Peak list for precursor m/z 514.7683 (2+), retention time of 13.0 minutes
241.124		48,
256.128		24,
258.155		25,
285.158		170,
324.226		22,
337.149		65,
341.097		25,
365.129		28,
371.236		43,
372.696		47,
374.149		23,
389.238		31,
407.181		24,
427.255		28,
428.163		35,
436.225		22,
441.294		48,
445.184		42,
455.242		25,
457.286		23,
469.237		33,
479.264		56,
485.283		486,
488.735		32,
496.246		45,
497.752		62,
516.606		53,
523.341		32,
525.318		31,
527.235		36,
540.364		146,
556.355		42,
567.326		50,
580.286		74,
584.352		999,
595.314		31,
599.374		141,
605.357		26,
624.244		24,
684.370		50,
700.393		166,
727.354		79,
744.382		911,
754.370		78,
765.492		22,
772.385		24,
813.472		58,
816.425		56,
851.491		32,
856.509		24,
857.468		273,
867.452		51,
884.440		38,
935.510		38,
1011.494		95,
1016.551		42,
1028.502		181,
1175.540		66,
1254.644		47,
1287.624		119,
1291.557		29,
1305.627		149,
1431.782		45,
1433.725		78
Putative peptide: unknown

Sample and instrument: The sample was prepared from Homo sapiens. Peptides were generated by digestion with trypsin. The data come from maXis.